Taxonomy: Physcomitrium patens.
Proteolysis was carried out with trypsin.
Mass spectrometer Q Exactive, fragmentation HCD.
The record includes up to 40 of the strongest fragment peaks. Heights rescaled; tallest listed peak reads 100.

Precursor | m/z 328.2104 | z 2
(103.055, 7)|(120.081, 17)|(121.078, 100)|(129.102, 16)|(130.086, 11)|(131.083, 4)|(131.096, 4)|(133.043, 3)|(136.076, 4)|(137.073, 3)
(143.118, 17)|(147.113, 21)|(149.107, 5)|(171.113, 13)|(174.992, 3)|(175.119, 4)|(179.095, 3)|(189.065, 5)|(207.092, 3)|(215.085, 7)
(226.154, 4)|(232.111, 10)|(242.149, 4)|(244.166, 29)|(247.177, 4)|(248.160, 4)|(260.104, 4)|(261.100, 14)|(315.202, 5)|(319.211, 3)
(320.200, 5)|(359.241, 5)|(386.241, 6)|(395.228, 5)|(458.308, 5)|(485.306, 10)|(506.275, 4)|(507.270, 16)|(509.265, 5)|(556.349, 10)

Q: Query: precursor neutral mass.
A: A neutral mass of 654.406 Da follows from (m/z − 1.00728) × 2.

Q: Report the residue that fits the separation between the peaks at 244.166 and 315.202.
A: The residue mass of alanine (A) is 71.037, which matches the gap of 71.036.

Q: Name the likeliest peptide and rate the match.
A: VAVAAPK (prob. 99%)

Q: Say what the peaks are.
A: 129.102 y1-18 | 130.086 y1-17 | 143.118 a2 | 147.113 y1 | 171.113 b2 | 226.154 y2-18 | 242.149 int. AVA | 244.166 y2 | 315.202 y3 | 386.241 y4 | 485.306 y5 | 556.349 y6

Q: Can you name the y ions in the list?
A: y1, y2, y3, y4, y5 and y6.

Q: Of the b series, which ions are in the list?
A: b2.

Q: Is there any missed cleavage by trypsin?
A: It has none.

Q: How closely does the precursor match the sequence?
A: Calculation gives m/z 328.2105, hence an error of -0.3 ppm.